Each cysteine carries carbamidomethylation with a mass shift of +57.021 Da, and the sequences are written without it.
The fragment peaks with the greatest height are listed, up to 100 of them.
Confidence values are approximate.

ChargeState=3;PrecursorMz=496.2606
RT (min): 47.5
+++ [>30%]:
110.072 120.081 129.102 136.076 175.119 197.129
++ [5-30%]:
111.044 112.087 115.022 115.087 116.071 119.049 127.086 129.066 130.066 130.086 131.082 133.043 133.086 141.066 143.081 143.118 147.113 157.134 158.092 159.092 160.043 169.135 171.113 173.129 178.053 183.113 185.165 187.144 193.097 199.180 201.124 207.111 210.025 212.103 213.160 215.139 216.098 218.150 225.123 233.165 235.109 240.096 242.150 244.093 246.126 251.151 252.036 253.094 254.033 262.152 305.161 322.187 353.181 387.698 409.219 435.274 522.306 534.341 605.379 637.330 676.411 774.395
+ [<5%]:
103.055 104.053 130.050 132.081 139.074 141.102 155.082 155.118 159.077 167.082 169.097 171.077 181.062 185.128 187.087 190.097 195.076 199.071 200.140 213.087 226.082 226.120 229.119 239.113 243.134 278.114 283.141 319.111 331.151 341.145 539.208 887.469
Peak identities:
110.072  immonium H
112.087  immonium R-NH3
120.081  immonium F
158.092  y1-NH3+
175.119  y1+
215.139  a2+
225.123  b2-H2O+
243.134  b2+
262.152  y2+
353.181  b3-H2O+
387.698  y6++
409.219  y3+
522.306  y4+
637.330  y5+
774.395  y6+
887.469  y7+
Sequences that fit:
1. ELQQTLHDIFSR (99%)
Elemental formula: C65H103N19O21; Theoretical neutral mass: 1485.7576 Da; Error: +1.6 ppm; Intensity explained: 28%; Bonds covered: 8 of 11; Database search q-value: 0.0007

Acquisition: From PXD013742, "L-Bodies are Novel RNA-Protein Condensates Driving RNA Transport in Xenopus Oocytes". Sample source (organism): Xenopus laevis. The sample: material: oocyte lysate, cross-linked, size-exclusion void-volume fractions; time: stage II oocyte. Cleavage enzyme: trypsin. Instrument: Q Exactive.